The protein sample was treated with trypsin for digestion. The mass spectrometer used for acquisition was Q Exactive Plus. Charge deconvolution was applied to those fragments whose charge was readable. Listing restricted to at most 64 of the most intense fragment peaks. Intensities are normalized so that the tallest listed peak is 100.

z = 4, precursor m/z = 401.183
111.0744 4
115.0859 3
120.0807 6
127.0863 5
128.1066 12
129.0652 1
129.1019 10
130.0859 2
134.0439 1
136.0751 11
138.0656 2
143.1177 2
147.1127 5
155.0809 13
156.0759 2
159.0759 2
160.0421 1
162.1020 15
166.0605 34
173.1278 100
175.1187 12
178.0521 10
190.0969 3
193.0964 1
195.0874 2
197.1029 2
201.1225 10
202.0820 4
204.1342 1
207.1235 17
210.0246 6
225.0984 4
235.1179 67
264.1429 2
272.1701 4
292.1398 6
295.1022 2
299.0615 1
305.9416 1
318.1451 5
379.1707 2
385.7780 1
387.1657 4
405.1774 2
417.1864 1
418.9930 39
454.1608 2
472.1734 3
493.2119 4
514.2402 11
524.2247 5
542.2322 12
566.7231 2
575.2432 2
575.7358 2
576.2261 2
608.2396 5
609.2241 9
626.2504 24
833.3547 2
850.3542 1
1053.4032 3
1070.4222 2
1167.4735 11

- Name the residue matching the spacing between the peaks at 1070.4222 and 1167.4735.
  The interval measures 97.0513 and matches proline (P), residue mass 97.0528.

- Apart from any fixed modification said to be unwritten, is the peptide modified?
  No.

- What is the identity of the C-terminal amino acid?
  D (aspartate).

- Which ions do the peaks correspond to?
  134.04 y1 +D
472.17 y4 +HSN
626.25 y6 +PG
1070.42 y10
1167.47 y11 +P
201.12 b2 +SI
454.16 y4-H2O
608.24 y6-H2O
609.22 y6-NH3
1053.40 y10-NH3
173.13 a2
292.14 int. HPG
318.15 int. PGY
379.17 int. SHPG
405.18 int. PGYS
493.21 int. PGHSN
542.23 int. PGYSH
136.08 immonium Y

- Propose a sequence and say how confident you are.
  1. SIPHPGYSHPGHSND: 99%